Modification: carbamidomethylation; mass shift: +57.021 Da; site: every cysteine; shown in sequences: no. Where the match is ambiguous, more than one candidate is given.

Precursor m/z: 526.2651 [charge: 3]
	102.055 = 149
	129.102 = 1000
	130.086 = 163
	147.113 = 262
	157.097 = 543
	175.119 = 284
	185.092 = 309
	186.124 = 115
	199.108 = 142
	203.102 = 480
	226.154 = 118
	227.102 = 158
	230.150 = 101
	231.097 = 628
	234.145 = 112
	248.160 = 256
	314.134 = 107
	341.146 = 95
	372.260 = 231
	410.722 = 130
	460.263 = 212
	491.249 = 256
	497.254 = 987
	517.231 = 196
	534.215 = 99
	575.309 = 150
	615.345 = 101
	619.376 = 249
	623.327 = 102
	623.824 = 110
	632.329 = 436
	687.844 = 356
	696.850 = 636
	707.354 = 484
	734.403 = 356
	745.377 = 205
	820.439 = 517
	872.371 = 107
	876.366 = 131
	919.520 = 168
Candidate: SPENTEGKDGSKVTK (confidence 99%)
Mods: none | Molecular formula: C64H109N19O27 | Error: -0.4 ppm | Share of listed intensity explained: 75% | Bond coverage: 9 of 14 | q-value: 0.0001 | Source protein: High mobility group nucleosome-binding domain-containing protein 3 (HMGN3, Q15651) | Location: 6-20 | Taxon: Homo sapiens | Measured neutral mass: 1575.773 Da | Order not shown by the fragments: T5-E6, G7-K8, G10-V13
Fragment assignments: {"129.10": "y1-H2O", "497.25": "y14³⁺", "696.85": "y13²⁺", "231.10": "internal TE", "157.10": "a2", "203.10": "internal TE-CO", "632.33": "y12²⁺", "734.40": "y7", "687.84": "y13-H2O²⁺", "185.09": "b2", "147.11": "y1", "248.16": "y2", "619.38": "y6", "460.26": "y9²⁺", "745.38": "y14²⁺", "919.52": "y9", "130.09": "y1-NH3", "227.10": "internal PE", "575.31": "y11²⁺", "102.06": "imm. E", "199.11": "internal PE-CO", "186.12": "internal GK", "623.82": "y12-H2O²⁺ iso1", "314.13": "b3", "623.33": "y12-H2O²⁺", "230.15": "y2-H2O", "341.15": "internal PEN"}

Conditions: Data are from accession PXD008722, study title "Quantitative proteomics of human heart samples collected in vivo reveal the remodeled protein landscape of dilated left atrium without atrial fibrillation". The material is from Homo sapiens. Sample conditions: material: right atrium biopsy; clinical group: mitral valve regurgitation; fraction: 2. Digestion enzyme: trypsin. Precursors were fragmented using HCD; instrument: Q Exactive.